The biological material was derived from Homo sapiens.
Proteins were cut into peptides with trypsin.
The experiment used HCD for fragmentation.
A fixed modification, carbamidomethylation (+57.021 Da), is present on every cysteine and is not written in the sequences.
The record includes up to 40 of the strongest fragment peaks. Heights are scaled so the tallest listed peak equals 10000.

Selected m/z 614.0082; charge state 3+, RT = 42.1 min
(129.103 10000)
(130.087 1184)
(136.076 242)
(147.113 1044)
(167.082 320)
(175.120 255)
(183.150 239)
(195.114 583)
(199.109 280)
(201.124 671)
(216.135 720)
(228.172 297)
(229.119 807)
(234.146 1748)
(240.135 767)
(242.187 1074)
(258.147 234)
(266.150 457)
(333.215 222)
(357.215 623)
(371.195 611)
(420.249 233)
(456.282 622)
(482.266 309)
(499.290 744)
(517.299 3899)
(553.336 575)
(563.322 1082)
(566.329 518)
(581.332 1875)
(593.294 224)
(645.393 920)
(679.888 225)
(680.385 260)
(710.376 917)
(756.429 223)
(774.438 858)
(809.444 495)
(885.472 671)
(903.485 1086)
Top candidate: [Gln->pyro-Glu]-QEIKVEVKEEKPSVSK (prob. 99%)
Modifications: cyclisation to pyroglutamate on the N-terminus
Chemical formula: C81H138N20O28
Precursor error: +2.1 ppm
Matched intensity: 92%
Backbone bonds with an ion: 12 of 15
Species: Homo sapiens
Neutral mass: 1839.003 Da
Stretches of unproven order: Q1-K4
Peak assignments:
129.103 y1-H2O
130.087 y1-NH3
147.113 y1
201.124 int VE-CO
216.135 y2-H2O
228.172 int KV
229.119 int VE
234.146 y2
240.135 int KE-H2O
242.187 int IK
258.147 int KE
333.215 y3
357.215 int KVE
371.195 int PSVS
420.249 y4
456.282 int KVEV
482.266 b4
499.290 y5-H2O
517.299 y5
553.336 a5
563.322 b5-H2O
581.332 b5
645.393 y6
679.888 y12++
680.385 y12++ iso1
710.376 b6
756.429 y7-H2O
774.438 y7
809.444 b7
885.472 y8-H2O
903.485 y8